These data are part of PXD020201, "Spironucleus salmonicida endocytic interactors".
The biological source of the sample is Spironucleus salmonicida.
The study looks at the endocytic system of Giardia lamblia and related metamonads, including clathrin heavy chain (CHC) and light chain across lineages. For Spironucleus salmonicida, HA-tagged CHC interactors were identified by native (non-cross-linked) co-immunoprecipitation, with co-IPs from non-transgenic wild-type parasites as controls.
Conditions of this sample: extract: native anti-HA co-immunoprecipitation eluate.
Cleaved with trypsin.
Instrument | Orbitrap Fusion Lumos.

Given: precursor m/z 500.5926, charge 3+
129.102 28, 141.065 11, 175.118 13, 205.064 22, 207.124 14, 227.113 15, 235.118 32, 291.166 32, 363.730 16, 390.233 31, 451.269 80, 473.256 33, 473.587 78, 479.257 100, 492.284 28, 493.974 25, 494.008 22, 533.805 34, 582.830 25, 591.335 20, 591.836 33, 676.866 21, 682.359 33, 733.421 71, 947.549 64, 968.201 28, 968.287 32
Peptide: M[Oxidation]GNPHTISQKVSGK
Probability: 0.99
Other candidates: none
Monoisotopic mass: 1498.7562 Da
Explained intensity: 46%
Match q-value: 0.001
Precursor neutral mass: 1498.756 Da
Order taken from the database: P4-H5, T6-I7, S8-K10, S12-K14
Fragment annotation:
129.102 28 "y(1)-H2O", 141.065 11 "b(2)-CH4SO", 175.118 13 "?", 205.064 22 "b(2)", 207.124 14 "?", 227.113 15 "?", 235.118 32 "?", 291.166 32 "y(3)", 363.730 16 "?", 390.233 31 "y(4)", 451.269 80 "?", 473.256 33 "?", 473.587 78 "?", 479.257 100 "parent-CH4SO^3", 492.284 28 "?", 493.974 25 "?", 494.008 22 "?", 533.805 34 "y(10)-H2O^2", 582.830 25 "?", 591.335 20 "y(11)^2", 591.836 33 "?", 676.866 21 "y(13)^2", 682.359 33 "?", 733.421 71 "y(7)", 947.549 64 "y(9)", 968.201 28 "?", 968.287 32 "?"